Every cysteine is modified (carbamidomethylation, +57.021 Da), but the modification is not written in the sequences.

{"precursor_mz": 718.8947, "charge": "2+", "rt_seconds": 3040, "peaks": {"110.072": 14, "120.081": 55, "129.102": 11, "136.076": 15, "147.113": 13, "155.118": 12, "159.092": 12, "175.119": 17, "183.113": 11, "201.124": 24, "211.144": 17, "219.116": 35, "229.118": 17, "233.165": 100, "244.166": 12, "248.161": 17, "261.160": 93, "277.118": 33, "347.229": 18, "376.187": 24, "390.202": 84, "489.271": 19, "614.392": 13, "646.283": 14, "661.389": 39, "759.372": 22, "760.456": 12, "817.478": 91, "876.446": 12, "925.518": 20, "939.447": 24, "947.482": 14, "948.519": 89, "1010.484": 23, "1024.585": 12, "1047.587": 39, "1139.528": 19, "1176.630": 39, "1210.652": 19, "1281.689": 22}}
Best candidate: IFEVMGVTNVVTK
How sure: 0.99
Lower-ranked matches: none
Monoisotopic mass: 1435.7745 Da | Mass error: +0.3 ppm | Matched intensity: 70% | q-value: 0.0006 | Species: Cupriavidus necator | Neutral mass: 1435.775 Da
Peak labels: 120.081 is imm(F), 129.102 is y1-18, 147.113 is y1, 183.113 is int VT-18, 201.124 is int VT, 229.118 is int EV, 233.165 is a2, 248.161 is y2, 261.160 is b2, 277.118 is int FE, 347.229 is y3, 376.187 is int FEV, 390.202 is b3, 489.271 is b4, 661.389 is y6, 760.456 is y7, 817.478 is y8, 948.519 is y9, 1047.587 is y10, 1176.630 is y11

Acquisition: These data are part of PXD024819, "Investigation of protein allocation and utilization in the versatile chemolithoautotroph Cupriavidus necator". The sample is from Cupriavidus necator H16. Sample conditions: strain: H16 (DSM 428); genome: GCA_000009285.2; material: whole cells; setting: chemostat steady state; medium: minimal medium, ammonium limitation (fructose carbon source); dilution rate: 0.20 per hour. Digested with trypsin. MS2 spectra: HCD, acquired on Q Exactive HF.